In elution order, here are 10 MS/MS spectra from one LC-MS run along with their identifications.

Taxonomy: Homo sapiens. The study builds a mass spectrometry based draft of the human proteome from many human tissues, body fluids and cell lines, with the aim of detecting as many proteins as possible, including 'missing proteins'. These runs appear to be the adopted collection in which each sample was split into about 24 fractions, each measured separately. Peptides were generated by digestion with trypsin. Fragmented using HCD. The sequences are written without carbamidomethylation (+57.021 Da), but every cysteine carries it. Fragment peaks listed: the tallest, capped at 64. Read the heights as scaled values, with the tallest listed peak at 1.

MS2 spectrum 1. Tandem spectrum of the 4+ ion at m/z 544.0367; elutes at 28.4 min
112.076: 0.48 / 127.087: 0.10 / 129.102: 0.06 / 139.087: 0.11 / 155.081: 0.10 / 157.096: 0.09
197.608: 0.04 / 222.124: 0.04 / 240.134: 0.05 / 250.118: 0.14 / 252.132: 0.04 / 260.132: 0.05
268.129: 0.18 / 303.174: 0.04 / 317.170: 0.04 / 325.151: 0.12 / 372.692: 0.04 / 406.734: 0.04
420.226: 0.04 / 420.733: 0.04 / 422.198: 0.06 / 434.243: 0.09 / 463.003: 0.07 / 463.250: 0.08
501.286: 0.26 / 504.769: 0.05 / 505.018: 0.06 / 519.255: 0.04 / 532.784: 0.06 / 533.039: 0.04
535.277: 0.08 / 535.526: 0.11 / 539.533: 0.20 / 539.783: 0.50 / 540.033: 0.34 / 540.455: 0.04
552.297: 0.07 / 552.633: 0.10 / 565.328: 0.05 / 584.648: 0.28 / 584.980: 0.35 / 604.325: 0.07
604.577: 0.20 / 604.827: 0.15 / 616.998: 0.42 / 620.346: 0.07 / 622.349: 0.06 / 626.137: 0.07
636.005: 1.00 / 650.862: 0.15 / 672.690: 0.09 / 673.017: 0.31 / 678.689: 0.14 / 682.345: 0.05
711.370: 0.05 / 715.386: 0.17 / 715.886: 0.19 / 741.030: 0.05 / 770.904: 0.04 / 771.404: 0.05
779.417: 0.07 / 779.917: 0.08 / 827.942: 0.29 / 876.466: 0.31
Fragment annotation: y6 620.346 | y9 2+ 501.286 | y10 2+ 565.328 | y11 2+ 622.349 | y12 2+ 650.862 | y12 3+ 434.243 | y13 2+ 715.386 | y14 2+ 779.417 | y15 2+ 827.942 | y15 3+ 552.297 | y16 2+ 876.466 | y16 3+ 584.648 | y17 3+ 616.998 | y17 4+ 463.003 | y18 3+ 636.005 | y19 3+ 678.689 | b2 268.129 | b3 325.151 | b4 422.198 | b5 519.255 | y14-NH3 2+ 770.904 | b2-H2O 250.118 | a1 112.076 | a2 240.134 | p-H2O 4+ 539.533 | p-NH3 4+ 539.783 | GP-CO internal 127.087 | GP internal 155.081 | GPP internal 252.132 | PPPQ internal 420.226 | y17 4+ isotope 463.250 | p-NH3 4+ isotope 540.033 | y15 3+ isotope 552.633 | y16 3+ isotope 584.980 | y13 2+ isotope 715.886 | y14-NH3 2+ isotope 771.404 | y14 2+ isotope 779.917
First choice: (ac)-PQGPPPQEGNKPQRPPPPGR
Chance of being right: 0.99
Molecular formula: C95H149N31O28; Calculated monoisotopic mass: 2172.1188 Da; Share of listed intensity explained: 76%; Protein match: Basic salivary proline-rich protein 3 (PRB3, Q04118); Precursor neutral mass: 2172.118 Da

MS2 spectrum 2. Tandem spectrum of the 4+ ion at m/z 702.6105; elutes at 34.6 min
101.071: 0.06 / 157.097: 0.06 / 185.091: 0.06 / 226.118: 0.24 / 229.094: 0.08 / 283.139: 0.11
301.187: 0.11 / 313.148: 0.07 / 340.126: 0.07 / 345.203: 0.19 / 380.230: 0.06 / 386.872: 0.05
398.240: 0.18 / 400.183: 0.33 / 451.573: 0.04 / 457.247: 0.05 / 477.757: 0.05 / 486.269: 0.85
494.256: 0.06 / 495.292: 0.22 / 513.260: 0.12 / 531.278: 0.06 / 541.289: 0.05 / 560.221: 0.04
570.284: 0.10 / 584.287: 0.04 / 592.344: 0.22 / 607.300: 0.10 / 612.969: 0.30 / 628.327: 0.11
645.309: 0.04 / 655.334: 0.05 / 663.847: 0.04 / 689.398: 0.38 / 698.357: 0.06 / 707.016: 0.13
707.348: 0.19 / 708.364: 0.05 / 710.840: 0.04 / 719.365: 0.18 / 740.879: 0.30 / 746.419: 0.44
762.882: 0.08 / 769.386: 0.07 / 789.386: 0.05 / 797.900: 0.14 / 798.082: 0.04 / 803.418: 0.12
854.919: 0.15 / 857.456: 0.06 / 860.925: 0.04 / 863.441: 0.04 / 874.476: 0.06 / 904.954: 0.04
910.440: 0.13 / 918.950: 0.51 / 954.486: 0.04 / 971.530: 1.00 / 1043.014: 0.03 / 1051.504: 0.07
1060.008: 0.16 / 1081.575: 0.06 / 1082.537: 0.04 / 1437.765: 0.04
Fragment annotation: y3 301.187 | y4 398.240 | y5 495.292 | y6 592.344 | y7 689.398 | y7 2+ 345.203 | y8 746.419 | y9 874.476 | y10 971.530 | y10 2+ 486.269 | y25 3+ 803.418 | b2 185.091 | b3 313.148 | b4 400.183 | b13 2+ 628.327 | b15 2+ 740.879 | b16 2+ 769.386 | b17 2+ 797.900 | b18 2+ 854.919 | b19 2+ 918.950 | b22 2+ 1060.008 | y4-H2O 380.230 | y9-NH3 857.456 | y10-NH3 2+ 477.757 | b17-NH3 2+ 789.386 | b19-NH3 2+ 910.440 | b22-NH3 2+ 1051.504 | a2 157.097 | p-NH3 4+ 698.357 | PQ internal 226.118 | GGN internal 229.094 | PQG internal 283.139 | Q immonium 101.071
First choice: SPQSPPGKPQGPPPQGGNQPQGPPPPPGK
Chance of being right: 0.99
Molecular formula: C124H191N37O38; Calculated monoisotopic mass: 2806.4151 Da; Share of listed intensity explained: 75%; Protein match: Basic salivary proline-rich protein 1 (PRB1, P04280); Precursor neutral mass: 2806.413 Da

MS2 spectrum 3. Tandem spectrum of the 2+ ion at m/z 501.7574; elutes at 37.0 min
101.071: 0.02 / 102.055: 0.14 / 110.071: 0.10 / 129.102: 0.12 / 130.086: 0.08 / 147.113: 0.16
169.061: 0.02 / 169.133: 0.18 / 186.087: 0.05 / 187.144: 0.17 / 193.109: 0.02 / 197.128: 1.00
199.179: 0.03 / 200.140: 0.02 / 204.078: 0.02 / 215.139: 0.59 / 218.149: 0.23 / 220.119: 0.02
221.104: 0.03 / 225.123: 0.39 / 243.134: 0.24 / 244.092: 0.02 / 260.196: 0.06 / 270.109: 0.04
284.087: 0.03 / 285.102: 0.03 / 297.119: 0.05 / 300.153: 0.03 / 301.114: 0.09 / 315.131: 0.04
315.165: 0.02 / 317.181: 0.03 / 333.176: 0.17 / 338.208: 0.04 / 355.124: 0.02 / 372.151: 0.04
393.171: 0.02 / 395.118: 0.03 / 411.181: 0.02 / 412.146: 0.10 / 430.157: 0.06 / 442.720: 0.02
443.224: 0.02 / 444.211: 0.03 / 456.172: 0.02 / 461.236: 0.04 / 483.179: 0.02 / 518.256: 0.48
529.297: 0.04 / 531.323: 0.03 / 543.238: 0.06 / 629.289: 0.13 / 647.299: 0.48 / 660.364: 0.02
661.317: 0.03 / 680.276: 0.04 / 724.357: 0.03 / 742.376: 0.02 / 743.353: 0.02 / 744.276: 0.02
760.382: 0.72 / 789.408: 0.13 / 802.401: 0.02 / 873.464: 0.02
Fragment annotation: y1 147.113 | y2 218.149 | y3 333.176 | y4 461.236 | y5 518.256 | y6 647.299 | y7 760.382 | y8 873.464 | b2 243.134 | y1-H2O 129.102 | y1-NH3 130.086 | y2-H2O 200.140 | y3-H2O 315.165 | y4-H2O 443.224 | y4-NH3 444.211 | y6-H2O 629.289 | y7-H2O 742.376 | y7-NH3 743.353 | b2-H2O 225.123 | b3-H2O 338.208 | a1 102.055 | a2 215.139 | GQ internal 186.087 | QD internal 244.092 | EGQ-H2O internal 297.119 | LEG internal 300.153 | GQD internal 301.114 | EGQ internal 315.131 | GQDA internal 372.151 | EGQD internal 430.157 | Q immonium 101.071
First choice: (ac)-SLLEGQDAK
Chance of being right: 0.99
Molecular formula: C42H71N11O17; Calculated monoisotopic mass: 1001.5029 Da; Share of listed intensity explained: 65%; Precursor neutral mass: 1001.500 Da

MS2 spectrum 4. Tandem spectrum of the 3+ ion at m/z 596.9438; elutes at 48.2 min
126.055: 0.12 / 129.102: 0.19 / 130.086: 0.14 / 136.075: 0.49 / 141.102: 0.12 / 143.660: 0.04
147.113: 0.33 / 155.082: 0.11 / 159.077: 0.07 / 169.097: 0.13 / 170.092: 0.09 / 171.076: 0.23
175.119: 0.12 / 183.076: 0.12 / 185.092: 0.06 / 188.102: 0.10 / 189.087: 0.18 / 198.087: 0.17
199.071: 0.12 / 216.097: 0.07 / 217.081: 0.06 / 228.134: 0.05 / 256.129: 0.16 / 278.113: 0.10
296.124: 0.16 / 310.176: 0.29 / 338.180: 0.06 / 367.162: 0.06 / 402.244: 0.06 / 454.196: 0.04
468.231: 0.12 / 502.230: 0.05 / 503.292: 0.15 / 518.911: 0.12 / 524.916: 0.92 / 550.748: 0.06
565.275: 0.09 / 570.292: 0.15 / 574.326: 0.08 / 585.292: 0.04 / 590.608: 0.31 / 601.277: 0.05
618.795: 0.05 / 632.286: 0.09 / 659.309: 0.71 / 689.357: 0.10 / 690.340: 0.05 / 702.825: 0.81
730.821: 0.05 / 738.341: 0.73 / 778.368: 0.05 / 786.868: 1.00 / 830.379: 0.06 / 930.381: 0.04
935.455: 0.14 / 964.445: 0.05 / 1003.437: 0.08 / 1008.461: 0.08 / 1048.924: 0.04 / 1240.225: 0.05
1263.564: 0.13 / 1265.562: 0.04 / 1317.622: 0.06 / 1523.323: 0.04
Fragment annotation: y1 147.113 | y2 310.176 | y4 570.292 | y10 2+ 659.309 | y11 2+ 702.825 | y12 2+ 738.341 | y13 2+ 786.868 | y13 3+ 524.916 | y14 2+ 830.379 | b2 216.097 | y1-H2O 129.102 | y1-NH3 130.086 | b2-H2O 198.087 | b2-NH3 199.071 | b3-NH3 296.124 | b4-NH3 367.162 | b5-NH3 454.196 | b13-H2O 2+ 730.821 | a2 188.102 | p-H2O 3+ 590.608 | PA-CO internal 141.102 | AS internal 159.077 | PA internal 169.097 | SP internal 185.092 | SPA internal 256.129 | Y immonium 136.075
First choice: QSPASPERDYSPYYK via the M+1 peak
Chance of being right: 0.85
Lower-ranked matches: Q(deam)SPASPERDYSPYYK (0.05)
Molecular formula: C80H114N20O27; Calculated monoisotopic mass: 1786.8162 Da; Share of listed intensity explained: 70%; Protein match: Keratin, type I cytoskeletal 13 (KRT13, P13646); Precursor neutral mass: 1787.810 Da (M+1 peak)

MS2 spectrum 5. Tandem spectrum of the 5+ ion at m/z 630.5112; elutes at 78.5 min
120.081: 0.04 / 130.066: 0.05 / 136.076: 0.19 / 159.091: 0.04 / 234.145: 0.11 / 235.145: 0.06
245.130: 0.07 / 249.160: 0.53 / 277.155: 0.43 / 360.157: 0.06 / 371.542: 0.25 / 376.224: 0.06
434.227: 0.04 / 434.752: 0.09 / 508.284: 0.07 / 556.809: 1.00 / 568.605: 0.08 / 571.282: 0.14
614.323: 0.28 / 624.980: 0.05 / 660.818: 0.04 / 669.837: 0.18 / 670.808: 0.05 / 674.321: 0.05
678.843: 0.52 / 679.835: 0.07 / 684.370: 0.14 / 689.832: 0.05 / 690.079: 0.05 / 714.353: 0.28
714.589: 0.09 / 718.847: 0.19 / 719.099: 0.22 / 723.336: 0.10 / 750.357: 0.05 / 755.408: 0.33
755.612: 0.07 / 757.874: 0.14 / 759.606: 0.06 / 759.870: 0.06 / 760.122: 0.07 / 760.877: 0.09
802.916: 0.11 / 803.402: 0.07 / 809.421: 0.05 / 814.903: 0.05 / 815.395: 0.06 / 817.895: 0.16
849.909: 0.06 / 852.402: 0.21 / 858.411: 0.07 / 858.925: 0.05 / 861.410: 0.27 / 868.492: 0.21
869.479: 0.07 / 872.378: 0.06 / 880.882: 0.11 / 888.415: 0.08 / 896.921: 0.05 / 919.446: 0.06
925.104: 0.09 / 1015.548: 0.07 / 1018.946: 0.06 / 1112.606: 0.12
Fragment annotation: y2 234.145 | y4 434.227 | y5 571.282 | y6 684.370 | y7 755.408 | y8 868.492 | y8 2+ 434.752 | y9 1015.548 | y9 2+ 508.284 | y10 1112.606 | y10 2+ 556.809 | y10 3+ 371.542 | y11 2+ 614.323 | y12 2+ 678.843 | y13 2+ 714.353 | y14 2+ 757.874 | y15 2+ 814.903 | y16 2+ 858.411 | y26 3+ 925.104 | b2 277.155 | b3 376.224 | b12 2+ 660.818 | b14 2+ 760.877 | b15 2+ 817.895 | b16 2+ 861.410 | b17 2+ 896.921 | b19 2+ 1018.946 | y12-H2O 2+ 669.837 | y16-NH3 2+ 849.909 | b16-H2O 2+ 852.402 | b17-NH3 2+ 888.415 | a2 249.160 | PF internal 245.130 | DPF internal 360.157 | F immonium 120.081 | Y immonium 136.076
First choice: IYVSDDGKAHFSISNSAEDPFIAIHAESK
Chance of being right: 0.99
Molecular formula: C140H210N36O47; Calculated monoisotopic mass: 3147.5149 Da; Share of listed intensity explained: 76%; Precursor neutral mass: 3147.520 Da

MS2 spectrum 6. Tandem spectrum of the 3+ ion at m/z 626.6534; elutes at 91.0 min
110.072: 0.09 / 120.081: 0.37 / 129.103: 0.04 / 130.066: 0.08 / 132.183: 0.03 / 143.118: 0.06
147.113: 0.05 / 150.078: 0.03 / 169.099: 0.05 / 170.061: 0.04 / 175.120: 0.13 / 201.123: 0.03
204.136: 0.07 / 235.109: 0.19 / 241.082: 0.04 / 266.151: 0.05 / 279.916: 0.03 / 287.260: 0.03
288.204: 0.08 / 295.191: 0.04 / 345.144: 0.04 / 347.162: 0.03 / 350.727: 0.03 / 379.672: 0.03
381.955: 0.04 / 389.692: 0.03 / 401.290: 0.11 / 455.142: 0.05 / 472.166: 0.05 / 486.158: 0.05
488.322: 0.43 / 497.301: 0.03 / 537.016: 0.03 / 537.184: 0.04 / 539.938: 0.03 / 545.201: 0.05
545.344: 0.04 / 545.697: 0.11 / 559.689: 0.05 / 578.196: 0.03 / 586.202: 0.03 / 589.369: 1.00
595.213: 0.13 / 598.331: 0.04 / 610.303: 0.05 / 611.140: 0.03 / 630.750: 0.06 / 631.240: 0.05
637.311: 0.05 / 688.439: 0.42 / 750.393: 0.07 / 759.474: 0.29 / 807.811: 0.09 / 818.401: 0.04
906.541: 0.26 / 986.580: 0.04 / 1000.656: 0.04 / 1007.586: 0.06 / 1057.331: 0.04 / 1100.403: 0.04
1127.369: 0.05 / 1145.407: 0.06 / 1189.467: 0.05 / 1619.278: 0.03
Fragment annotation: y1 175.120 | y2 288.204 | y3 401.290 | y4 488.322 | y5 589.369 | y5 2+ 295.191 | y6 688.439 | y7 759.474 | y8 906.541 | y9 1007.586 | VT internal 201.123 | F immonium 120.081
First choice: (ac)-QEPSQGTTTFAVTSILR
Chance of being right: 0.90
Molecular formula: C81H132N22O29; Calculated monoisotopic mass: 1876.9531 Da; Share of listed intensity explained: 55%; Protein match: Immunoglobulin heavy constant alpha 1 (IGHA1, P01876); Precursor neutral mass: 1876.938 Da

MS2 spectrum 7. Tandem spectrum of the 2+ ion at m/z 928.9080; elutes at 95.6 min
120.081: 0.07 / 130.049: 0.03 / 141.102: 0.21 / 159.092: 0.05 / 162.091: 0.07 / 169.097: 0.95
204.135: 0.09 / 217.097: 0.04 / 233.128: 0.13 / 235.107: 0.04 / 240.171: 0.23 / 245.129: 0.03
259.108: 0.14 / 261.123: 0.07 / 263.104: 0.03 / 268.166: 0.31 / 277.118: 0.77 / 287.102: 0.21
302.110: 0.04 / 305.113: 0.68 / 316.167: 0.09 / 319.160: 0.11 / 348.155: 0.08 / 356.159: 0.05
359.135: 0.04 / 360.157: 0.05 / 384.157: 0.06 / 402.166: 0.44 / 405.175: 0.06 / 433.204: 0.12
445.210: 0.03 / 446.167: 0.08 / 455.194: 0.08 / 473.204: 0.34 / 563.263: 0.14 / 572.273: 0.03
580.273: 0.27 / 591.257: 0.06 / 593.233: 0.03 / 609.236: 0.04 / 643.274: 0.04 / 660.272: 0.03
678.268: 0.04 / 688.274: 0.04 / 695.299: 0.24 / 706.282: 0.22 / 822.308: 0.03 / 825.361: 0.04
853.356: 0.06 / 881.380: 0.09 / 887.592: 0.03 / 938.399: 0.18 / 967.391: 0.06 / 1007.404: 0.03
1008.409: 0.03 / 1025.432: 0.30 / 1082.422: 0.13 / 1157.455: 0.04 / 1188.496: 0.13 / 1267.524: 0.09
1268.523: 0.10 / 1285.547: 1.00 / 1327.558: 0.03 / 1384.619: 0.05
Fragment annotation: y2 204.135 | y3 319.160 | y4 433.204 | y5 580.273 | y6 695.299 | y7 881.380 | y8 938.399 | y9 1025.432 | y10 1188.496 | y11 1285.547 | y11 2+ 643.274 | y12 1384.619 | b2 305.113 | b3 402.166 | b4 473.204 | b5 572.273 | y6-NH3 678.268 | y9-NH3 1008.409 | y11-NH3 1268.523 | b2-H2O 287.102 | b3-H2O 384.157 | b4-H2O 455.194 | a1 130.049 | a2 277.118 | a4 445.210 | PA-CO internal 141.102 | PA internal 169.097 | PY-CO internal 233.128 | DF-CO internal 235.107 | FP internal 245.129 | PY internal 261.123 | DF internal 263.104 | PAV internal 268.166 | FPA internal 316.167 | PYS internal 348.155 | GWD internal 359.135 | PYSG internal 405.175 | SGWD internal 446.167 | PYSGW internal 591.257 | PYSGWD internal 706.282 | F immonium 120.081 | W immonium 159.092
First choice: (ac)-DFPAVPYSGWDFNDGK
Chance of being right: 0.99
Molecular formula: C87H113N19O27; Calculated monoisotopic mass: 1855.8053 Da; Share of listed intensity explained: 85%; Precursor neutral mass: 1855.801 Da

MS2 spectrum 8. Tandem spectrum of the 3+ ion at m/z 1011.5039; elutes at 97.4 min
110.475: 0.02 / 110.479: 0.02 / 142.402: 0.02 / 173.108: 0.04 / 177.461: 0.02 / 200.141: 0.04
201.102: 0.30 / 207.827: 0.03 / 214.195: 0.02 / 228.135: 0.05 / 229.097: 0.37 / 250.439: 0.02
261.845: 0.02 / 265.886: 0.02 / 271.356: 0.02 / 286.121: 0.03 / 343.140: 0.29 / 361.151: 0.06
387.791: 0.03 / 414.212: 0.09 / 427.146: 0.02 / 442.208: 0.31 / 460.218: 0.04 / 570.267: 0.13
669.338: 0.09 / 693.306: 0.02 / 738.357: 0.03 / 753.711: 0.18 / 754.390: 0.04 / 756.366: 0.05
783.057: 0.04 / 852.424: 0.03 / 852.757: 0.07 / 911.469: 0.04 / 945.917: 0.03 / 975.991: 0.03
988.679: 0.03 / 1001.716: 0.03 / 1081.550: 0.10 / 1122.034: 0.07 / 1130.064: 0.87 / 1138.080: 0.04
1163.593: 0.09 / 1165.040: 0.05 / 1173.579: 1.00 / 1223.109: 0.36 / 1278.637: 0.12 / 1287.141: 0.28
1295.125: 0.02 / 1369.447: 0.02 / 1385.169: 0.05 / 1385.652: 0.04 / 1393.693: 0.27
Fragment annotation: y8 1173.579 | y14 2+ 911.469 | y15 2+ 975.991 | y17 2+ 1081.550 | y18 2+ 1130.064 | y20 2+ 1223.109 | y21 2+ 1287.141 | y24 2+ 1393.693 | b4 361.151 | b5 460.218 | y21-NH3 2+ 1278.637 | y24-NH3 2+ 1385.169 | b2-H2O 229.097 | b3-H2O 286.121 | b4-H2O 343.140 | b5-H2O 442.208 | b6-H2O 570.267 | b7-H2O 669.338 | b8-H2O 756.366 | VQ-CO internal 200.141 | VQ internal 228.135
First choice: (ac)-GFGGVQVSPPNENVAIHNPFRPWWER
Chance of being right: 0.90
Molecular formula: C140H198N40O37; Calculated monoisotopic mass: 3031.4842 Da; Share of listed intensity explained: 75%; Precursor neutral mass: 3031.490 Da

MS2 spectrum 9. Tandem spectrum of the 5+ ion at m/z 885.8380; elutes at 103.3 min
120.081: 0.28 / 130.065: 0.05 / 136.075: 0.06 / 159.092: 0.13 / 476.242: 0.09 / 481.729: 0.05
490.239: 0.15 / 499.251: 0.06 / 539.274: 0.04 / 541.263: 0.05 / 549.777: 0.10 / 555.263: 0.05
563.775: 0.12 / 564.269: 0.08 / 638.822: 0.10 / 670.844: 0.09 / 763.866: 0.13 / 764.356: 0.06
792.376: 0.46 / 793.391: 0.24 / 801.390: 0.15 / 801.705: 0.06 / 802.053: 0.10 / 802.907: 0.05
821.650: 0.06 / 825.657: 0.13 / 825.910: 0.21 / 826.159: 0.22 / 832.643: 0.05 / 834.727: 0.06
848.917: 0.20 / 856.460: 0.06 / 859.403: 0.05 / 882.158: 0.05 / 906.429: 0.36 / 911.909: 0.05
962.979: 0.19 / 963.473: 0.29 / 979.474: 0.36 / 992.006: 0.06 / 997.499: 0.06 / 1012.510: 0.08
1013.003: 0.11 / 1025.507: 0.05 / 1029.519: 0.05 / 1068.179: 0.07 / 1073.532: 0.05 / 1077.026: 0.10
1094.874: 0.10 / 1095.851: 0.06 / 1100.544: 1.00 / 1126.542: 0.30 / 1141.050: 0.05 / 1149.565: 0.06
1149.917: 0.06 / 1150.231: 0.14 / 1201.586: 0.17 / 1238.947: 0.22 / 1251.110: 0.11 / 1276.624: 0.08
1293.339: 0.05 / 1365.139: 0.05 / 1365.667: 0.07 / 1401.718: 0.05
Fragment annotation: y14 2+ 763.866 | y15 2+ 792.376 | y16 2+ 848.917 | y17 2+ 906.429 | y18 2+ 962.979 | y19 2+ 1012.510 | y20 2+ 1077.026 | y21 2+ 1141.050 | y29 3+ 1068.179 | y30 3+ 1100.544 | y31 3+ 1149.565 | b7 793.391 | b8 979.474 | b8 2+ 490.239 | b9 1126.542 | b9 2+ 563.775 | b20 2+ 1201.586 | b20 3+ 801.390 | b21 2+ 1251.110 | b8-NH3 2+ 481.729 | b9-NH3 2+ 555.263 | PEGSK internal 499.251 | F immonium 120.081 | Y immonium 136.075 | W immonium 159.092 | y18 2+ isotope 963.473 | y19 2+ isotope 1013.003
First choice: LHNLNSNWFPEGSKPFIYQEVIDLGGEPIKSSDYFGNGR
Chance of being right: 0.90
Molecular formula: C202H294N52O61; Calculated monoisotopic mass: 4424.1502 Da; Share of listed intensity explained: 64%; Precursor neutral mass: 4424.154 Da

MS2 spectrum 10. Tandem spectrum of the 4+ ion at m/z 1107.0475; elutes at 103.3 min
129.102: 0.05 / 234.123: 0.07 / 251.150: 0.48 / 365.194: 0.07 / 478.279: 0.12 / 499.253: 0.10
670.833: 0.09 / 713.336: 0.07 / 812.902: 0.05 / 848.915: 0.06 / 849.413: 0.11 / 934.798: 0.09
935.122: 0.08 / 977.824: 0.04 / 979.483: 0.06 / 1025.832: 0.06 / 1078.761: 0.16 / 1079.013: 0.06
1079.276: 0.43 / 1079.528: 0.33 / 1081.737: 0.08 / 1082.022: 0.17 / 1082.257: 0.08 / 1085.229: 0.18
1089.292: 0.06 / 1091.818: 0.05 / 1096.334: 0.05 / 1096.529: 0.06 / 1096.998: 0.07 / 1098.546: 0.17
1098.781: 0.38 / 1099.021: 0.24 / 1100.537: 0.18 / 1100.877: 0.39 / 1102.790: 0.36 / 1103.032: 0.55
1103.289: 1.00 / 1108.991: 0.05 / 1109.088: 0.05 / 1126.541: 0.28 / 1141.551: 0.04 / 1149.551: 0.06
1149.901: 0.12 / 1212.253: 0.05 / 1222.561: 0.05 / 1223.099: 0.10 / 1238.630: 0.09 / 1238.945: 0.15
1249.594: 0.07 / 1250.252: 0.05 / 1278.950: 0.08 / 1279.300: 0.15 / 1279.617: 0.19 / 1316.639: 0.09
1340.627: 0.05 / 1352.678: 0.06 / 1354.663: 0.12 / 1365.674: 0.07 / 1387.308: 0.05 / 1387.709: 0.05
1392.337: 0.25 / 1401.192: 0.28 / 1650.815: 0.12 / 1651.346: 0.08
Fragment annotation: y6 713.336 | y12 2+ 670.833 | y16 2+ 848.915 | y24 2+ 1352.678 | y25 2+ 1401.192 | y30 3+ 1100.537 | y31 3+ 1149.551 | y33 3+ 1249.594 | y35 3+ 1316.639 | y37 3+ 1392.337 | b2 251.150 | b3 365.194 | b4 478.279 | b8 979.483 | b9 1126.541 | b14 2+ 812.902 | a9 1098.546 | p-NH3 4+ 1102.790 | PEGSK internal 499.253 | y16 2+ isotope 849.413 | y30 3+ isotope 1100.877 | p-NH3 4+ isotope 1103.032 | p-NH3 4+ 2nd isotope 1103.289
First choice: LHNLNSNWFPEGSKPFIYQEVIDLGGEPIKSSDYFGNGR
Chance of being right: 0.90
Molecular formula: C202H294N52O61; Calculated monoisotopic mass: 4424.1502 Da; Share of listed intensity explained: 52%; Precursor neutral mass: 4424.161 Da